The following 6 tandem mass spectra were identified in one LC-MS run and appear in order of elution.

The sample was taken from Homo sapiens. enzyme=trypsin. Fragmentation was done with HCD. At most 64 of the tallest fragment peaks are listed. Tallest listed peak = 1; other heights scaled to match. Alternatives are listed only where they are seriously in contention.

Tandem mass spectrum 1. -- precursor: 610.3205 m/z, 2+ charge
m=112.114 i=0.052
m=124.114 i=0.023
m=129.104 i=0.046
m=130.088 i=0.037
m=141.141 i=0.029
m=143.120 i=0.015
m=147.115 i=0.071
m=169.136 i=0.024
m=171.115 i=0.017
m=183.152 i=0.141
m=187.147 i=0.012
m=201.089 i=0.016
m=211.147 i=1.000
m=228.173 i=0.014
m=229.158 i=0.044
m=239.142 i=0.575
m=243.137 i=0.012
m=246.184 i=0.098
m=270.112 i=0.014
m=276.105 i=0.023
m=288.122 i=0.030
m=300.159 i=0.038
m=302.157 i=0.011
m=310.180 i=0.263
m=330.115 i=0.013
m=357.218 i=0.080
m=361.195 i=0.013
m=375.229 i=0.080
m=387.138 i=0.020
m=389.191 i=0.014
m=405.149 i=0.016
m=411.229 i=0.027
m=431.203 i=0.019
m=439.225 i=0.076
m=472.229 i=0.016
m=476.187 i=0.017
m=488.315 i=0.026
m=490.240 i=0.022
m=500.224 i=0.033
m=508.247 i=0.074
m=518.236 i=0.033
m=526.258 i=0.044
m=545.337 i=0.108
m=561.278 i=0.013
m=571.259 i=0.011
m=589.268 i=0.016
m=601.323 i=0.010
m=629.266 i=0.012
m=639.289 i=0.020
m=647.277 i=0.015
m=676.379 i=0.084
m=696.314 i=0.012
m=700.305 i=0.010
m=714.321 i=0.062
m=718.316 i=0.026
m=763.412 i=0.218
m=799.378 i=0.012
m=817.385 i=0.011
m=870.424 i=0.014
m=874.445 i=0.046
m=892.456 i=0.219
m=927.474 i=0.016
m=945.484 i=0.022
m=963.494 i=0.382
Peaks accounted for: 147.115: y1 +K, 246.184: y2 +V, 375.229: y3 +E, 488.315: y4 +I, 545.337: y5 +G, 676.379: y6 +M, 763.412: y7 +S, 892.456: y8 +E, 963.494: y9 +A, 129.104: y1-H2O, 130.088: y1-NH3, 228.173: y2-H2O, 357.218: y3-H2O, 874.445: y8-H2O, 945.484: y9-H2O, 239.142: b2-H2O, 310.180: b3-H2O, 439.225: b4-H2O, 526.258: b5-H2O, 714.321: b7-H2O, 229.158: a2, 601.323: precursor-H2O²⁺, 143.120: int(GI-CO), 171.115: int(GI), 201.089: int(AE), 243.137: int(IE), 270.112: int(AES-H2O), 276.105: int(SMG), 288.122: int(AES), 300.159: int(GIE), 302.157: int(MGI), 389.191: int(SMGI), 405.149: int(ESMG), 431.203: int(MGIE)
What it could be:
* [+42.0106]-TLAESMGIEVK, 99%
Calculated monoisotopic mass: 1218.6166 Da | Precursor mass error: +8.1 ppm | From protein: Tyrosine aminotransferase (TAT, P17735) | Observed mass: 1218.626 Da | Stretches of unproven order: T1-L2

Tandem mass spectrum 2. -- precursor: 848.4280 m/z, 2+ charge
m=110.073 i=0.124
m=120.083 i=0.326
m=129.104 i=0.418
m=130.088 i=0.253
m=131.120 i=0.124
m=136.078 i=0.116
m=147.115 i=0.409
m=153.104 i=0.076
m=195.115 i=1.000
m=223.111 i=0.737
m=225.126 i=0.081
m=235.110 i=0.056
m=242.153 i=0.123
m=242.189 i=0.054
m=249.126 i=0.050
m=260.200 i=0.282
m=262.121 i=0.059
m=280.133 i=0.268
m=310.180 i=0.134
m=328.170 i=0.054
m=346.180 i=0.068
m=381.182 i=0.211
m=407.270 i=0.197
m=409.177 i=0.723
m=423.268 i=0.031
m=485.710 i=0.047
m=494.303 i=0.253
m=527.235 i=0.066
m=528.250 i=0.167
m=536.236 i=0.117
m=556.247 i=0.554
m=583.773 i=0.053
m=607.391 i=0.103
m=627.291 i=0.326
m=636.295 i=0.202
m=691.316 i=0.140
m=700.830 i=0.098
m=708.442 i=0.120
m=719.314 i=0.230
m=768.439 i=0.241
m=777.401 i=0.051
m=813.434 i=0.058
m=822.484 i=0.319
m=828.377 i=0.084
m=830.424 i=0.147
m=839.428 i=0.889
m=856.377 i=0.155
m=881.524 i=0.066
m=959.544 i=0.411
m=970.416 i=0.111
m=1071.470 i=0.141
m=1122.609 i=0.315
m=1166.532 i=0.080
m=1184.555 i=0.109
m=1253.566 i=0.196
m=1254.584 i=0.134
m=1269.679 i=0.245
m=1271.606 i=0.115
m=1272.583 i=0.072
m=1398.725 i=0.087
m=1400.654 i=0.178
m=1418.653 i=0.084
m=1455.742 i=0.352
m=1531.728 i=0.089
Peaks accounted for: 147.115: y1 +K, 260.200: y2 +L, 407.270: y3 +F, 494.303: y4 +S, 607.391: y5 +L, 708.442: y6 +T, 822.484: y7 +N, 959.544: y8 +H, 1122.609: y9 +Y, 1269.679: y10 +F, 1398.725: y11 +E, 1455.742: y12 +G, 129.104: y1-H2O, 130.088: y1-NH3, 242.189: y2-H2O, 223.111: b2-H2O, 280.133: b3-H2O, 409.177: b4-H2O, 556.247: b5-H2O, 719.314: b6-H2O, 856.377: b7-H2O, 970.416: b8-H2O, 485.710: b8-H2O²⁺, 1071.470: b9-H2O, 536.236: b9-H2O²⁺, 1184.555: b10-H2O, 636.295: b11-H2O²⁺, 1418.653: b12-H2O, 839.428: precursor-H2O²⁺, 235.110: int(SF), 110.073: imm H, 120.083: imm F, 136.078: imm Y
What it could be:
* [+42.0106]-TPGEFYHNTLSFLK, 99%
Calculated monoisotopic mass: 1694.8304 Da | Precursor mass error: +6.5 ppm | From protein: Tyrosine aminotransferase (TAT, P17735) | Observed mass: 1694.841 Da | Stretches of unproven order: T1-P2

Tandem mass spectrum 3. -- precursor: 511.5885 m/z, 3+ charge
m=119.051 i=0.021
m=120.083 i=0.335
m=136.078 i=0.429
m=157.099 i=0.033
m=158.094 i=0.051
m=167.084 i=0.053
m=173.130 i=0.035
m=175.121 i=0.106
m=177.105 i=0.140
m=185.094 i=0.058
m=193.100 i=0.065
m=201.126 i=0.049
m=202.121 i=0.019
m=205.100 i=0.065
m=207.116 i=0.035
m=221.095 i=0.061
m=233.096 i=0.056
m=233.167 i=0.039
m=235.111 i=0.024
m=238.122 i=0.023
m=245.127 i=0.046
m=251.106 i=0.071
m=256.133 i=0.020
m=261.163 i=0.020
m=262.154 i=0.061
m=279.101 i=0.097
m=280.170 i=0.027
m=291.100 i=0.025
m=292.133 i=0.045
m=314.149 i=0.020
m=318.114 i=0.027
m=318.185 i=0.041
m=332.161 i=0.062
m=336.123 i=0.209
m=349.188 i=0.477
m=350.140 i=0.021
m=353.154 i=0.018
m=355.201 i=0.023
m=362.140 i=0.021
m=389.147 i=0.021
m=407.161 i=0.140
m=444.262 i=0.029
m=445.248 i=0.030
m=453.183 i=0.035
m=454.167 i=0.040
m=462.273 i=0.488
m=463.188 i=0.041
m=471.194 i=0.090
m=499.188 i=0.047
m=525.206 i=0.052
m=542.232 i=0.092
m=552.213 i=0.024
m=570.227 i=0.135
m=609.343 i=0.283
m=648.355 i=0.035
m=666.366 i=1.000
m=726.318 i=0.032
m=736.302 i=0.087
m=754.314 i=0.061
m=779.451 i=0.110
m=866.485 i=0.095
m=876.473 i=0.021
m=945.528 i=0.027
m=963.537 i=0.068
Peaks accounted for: 175.121: y1 +R, 262.154: y2 +S, 349.188: y3 +S, 462.273: y4 +L, 609.343: y5 +F, 666.366: y6 +G, 779.451: y7 +I, 866.485: y8 +S, 963.537: y9 +P, 279.101: b2 +YN[+0.9840], 336.123: b3 +G, 499.188: b4 +Y, 570.227: b5 +A, 754.314: b7 +PS, 158.094: y1-NH3, 245.127: y2-NH3, 332.161: y3-NH3, 444.262: y4-H2O, 445.248: y4-NH3, 648.355: y6-H2O, 945.528: y9-H2O, 318.114: b3-H2O, 552.213: b5-H2O, 736.302: b7-H2O, 251.106: a2, 471.194: a4, 542.232: a5, 726.318: a7, 157.099: int(PS-CO), 167.084: int(PS-H2O), 173.130: int(SI-CO), 177.105: int(GF-CO), 185.094: int(PS), 193.100: int(GY-CO), 201.126: int(SI), 205.100: int(GF), 207.116: int(YA-CO), 221.095: int(GY), 233.167: int(FL-CO), 235.111: int(YA), 238.122: int(APS-H2O), 256.133: int(APS), 261.163: int(FL), 292.133: int(GYA), 318.185: int(IGF), 355.201: int(PSIG), 407.161: int(N[+0.9840]GYA), 120.083: imm F, 136.078: imm Y
What it could be:
* YN[+0.9840]GYAPSIGFLSSR, 99%
Calculated monoisotopic mass: 1531.7307 Da | Precursor mass error: +8.4 ppm | From protein: Tyrosine aminotransferase (TAT, P17735) | Observed mass: 1531.744 Da | Stretches of unproven order: Y1-N2

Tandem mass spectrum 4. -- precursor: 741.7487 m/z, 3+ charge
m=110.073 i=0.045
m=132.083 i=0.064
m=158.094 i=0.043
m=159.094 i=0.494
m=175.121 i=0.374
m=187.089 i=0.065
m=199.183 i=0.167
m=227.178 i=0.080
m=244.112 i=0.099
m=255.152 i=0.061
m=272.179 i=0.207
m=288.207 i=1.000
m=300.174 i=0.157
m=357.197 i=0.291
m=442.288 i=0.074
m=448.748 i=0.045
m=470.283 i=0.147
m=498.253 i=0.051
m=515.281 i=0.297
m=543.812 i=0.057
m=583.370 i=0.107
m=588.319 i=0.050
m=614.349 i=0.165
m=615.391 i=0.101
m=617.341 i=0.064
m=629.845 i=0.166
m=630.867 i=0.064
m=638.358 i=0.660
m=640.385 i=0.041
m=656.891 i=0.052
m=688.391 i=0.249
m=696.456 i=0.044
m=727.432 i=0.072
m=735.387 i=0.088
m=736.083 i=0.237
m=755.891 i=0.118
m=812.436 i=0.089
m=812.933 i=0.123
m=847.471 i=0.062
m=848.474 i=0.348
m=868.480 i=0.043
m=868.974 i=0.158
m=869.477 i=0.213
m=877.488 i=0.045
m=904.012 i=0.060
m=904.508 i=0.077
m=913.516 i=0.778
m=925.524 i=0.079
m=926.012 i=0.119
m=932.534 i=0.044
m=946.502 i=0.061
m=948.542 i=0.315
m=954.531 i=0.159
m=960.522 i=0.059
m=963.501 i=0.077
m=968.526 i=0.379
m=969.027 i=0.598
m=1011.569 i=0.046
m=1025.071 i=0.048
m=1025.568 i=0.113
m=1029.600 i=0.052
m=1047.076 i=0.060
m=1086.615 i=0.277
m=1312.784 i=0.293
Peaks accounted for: 175.121: y1 +R, 288.207: y2 +I, 588.319: y5 +GNE, 735.387: y6 +F, 848.474: y7 +I, 963.501: y8 +D, 638.358: y10²⁺ +RR, 877.488: y14²⁺, 357.197: b3 +LGW, 470.283: b4 +I, 583.370: b5 +L, 696.456: b6 +I, 948.542: b8 +HD, 688.391: b11²⁺ +RRD, 968.526: b16²⁺, 1025.071: b17²⁺ +I, 158.094: y1-NH3, 629.845: y10-NH3²⁺, 755.891: y12-NH3²⁺, 812.436: y13-NH3²⁺, 868.480: y14-H2O²⁺, 868.974: y14-NH3²⁺, 925.524: y15-NH3²⁺, 1047.076: y17-NH3²⁺, 442.288: a4, 736.083: precursor-NH3³⁺, 199.183: int(IL-CO), 227.178: int(IL), 244.112: int(GW), 272.179: int(WI-CO), 300.174: int(WI), 110.073: imm H, 159.094: imm W, 812.933: y13-NH3²⁺ isotope, 869.477: y14-NH3²⁺ isotope, 969.027: b16²⁺ isotope, 1025.568: b17²⁺ isotope
What it could be:
* LGWILIHDRRDIFGNEIR, 99%
Calculated monoisotopic mass: 2222.2073 Da | Precursor mass error: +7.6 ppm | From protein: Tyrosine aminotransferase (TAT, P17735) | Observed mass: 2222.224 Da | Stretches of unproven order: L1-W3, H7-D8, G14-E16

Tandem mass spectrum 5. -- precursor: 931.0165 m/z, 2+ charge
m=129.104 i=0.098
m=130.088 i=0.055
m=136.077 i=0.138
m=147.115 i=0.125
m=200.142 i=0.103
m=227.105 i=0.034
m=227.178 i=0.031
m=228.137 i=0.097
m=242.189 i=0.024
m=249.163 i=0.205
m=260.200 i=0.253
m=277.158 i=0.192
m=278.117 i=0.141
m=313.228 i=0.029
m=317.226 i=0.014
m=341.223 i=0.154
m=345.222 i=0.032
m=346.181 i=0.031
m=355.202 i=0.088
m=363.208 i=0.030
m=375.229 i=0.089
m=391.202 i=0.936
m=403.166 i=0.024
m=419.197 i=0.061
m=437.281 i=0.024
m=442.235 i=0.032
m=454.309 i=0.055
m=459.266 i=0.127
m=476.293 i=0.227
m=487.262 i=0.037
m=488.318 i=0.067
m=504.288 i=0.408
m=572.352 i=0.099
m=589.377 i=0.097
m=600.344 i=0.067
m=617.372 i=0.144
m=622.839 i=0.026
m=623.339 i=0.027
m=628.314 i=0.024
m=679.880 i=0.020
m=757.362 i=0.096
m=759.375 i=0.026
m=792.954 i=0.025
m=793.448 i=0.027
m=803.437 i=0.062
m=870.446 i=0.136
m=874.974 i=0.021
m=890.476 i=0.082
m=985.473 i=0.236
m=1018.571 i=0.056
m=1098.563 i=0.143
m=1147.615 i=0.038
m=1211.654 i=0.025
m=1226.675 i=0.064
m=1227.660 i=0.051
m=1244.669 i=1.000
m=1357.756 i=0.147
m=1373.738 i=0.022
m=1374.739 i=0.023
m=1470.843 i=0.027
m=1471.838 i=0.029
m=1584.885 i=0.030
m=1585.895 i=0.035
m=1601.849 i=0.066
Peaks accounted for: 147.115: y1 +K, 260.200: y2 +L, 375.229: y3 +D, 488.318: y4 +I, 803.437: y6 +WE, 890.476: y7 +S, 1018.571: y8 +K, 1147.615: y9 +E, 1357.756: y11 +LP, 1470.843: y12 +L, 1584.885: y13 +N, 792.954: y13²⁺, 277.158: b2 +LY, 391.202: b3 +N, 504.288: b4 +L, 617.372: b5 +L, 1373.738: b11, 1601.849: b13 +ID, 129.104: y1-H2O, 130.088: y1-NH3, 242.189: y2-H2O, 487.262: b4-NH3, 600.344: b5-NH3, 1226.675: b10-H2O, 1227.660: b10-NH3, 249.163: a2, 363.208: a3, 476.293: a4, 589.377: a5, 200.142: int(NL-CO), 227.105: int(PE), 227.178: int(LL), 228.137: int(NL), 278.117: int(YN), 341.223: int(NLL), 355.202: int(PEK), 403.166: int(SWE), 442.235: int(PEKS), 628.314: int(PEKSW), 757.362: int(PEKSWE), 136.077: imm Y, 1374.739: b11 isotope, 1471.838: y12 isotope, 1585.895: y13 isotope
What it could be:
* LYNLLPEKSWEIDLK, 99%
Calculated monoisotopic mass: 1860.0033 Da | Precursor mass error: +8.1 ppm | From protein: Tyrosine aminotransferase (TAT, P17735) | Observed mass: 1860.018 Da | Stretches of unproven order: L1-Y2, W10-E11

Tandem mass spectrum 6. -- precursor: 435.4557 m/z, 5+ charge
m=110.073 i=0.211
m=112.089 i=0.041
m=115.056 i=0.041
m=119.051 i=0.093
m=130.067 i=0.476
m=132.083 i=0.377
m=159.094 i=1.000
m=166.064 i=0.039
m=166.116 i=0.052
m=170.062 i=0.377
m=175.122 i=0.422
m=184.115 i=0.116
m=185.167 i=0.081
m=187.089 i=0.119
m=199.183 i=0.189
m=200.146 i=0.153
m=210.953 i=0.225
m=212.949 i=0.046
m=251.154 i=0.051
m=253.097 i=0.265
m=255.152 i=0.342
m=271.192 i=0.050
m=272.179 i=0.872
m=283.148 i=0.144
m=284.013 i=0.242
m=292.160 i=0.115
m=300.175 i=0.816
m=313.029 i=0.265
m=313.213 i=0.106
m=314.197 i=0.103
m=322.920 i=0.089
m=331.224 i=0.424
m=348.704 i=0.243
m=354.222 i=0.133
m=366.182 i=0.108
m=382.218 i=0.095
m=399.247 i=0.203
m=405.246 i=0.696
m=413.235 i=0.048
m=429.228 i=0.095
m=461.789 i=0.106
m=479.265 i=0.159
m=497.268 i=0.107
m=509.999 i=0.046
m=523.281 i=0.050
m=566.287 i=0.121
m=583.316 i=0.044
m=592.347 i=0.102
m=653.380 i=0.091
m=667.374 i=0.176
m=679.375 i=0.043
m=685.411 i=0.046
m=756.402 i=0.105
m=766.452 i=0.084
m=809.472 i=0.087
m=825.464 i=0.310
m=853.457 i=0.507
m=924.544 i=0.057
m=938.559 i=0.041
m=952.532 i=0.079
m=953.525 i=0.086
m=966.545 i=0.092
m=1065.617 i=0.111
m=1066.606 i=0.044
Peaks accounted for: 175.122: y1 +R, 331.224: y2 +R, 166.116: y2²⁺, 583.316: y4 +HD, 292.160: y4²⁺, 348.704: y5²⁺ +I, 405.246: y6²⁺ +L, 461.789: y7²⁺ +I, 592.347: y14³⁺, 300.175: b2 +WL, 399.247: b3 +V, 1065.617: b9, 313.213: y2-H2O, 314.197: y2-NH3, 429.228: y3-NH3, 566.287: y4-NH3, 679.375: y5-NH3, 272.179: a2, 251.154: int(IH), 253.097: int(HD), 366.182: int(IHD), 479.265: int(LIHD), 497.268: int(PGWR), 667.374: int(PGWRLG), 110.073: imm H, 112.089: imm R-NH3, 159.094: imm W
What it could be:
* WLVPGWRLGWILIHDRR, 99%
Calculated monoisotopic mass: 2172.2221 Da | Precursor mass error: +9.2 ppm | From protein: Tyrosine aminotransferase (TAT, P17735) | Observed mass: 2172.242 Da | Stretches of unproven order: W1-L2, P4-G9, H14-D15